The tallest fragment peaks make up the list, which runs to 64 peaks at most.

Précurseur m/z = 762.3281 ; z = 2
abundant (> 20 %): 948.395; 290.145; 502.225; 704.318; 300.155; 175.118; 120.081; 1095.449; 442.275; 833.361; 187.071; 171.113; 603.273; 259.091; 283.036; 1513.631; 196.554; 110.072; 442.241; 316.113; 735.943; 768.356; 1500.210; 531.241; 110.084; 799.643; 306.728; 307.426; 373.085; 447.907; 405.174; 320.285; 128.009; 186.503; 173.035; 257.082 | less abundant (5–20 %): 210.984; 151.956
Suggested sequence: LGEEFDETTPDDR
Match confidence: high
Chemical formula: C63H94N16O28; Bonds covered: 11 of 12; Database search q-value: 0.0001; Order not fixed by the main ion series: L1-G2
Fragment matches: 175.118 y1; 290.145 y2; 405.174 y3; 502.225 y4; 603.273 y5; 704.318 y6; 833.361 y7; 948.395 y8; 1095.449 y9; 171.113 b2; 300.155 b3; 187.071 internal-GE; 259.091 internal-EE; 316.113 internal-GEE; 120.081 imm. F

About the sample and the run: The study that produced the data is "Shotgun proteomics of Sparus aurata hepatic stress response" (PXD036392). The sample was taken from Sparus aurata. The sample: material: liver; trial: net handling; time: 45 days. Proteins were digested with trypsin. Tandem mass spectra were obtained on Q Exactive.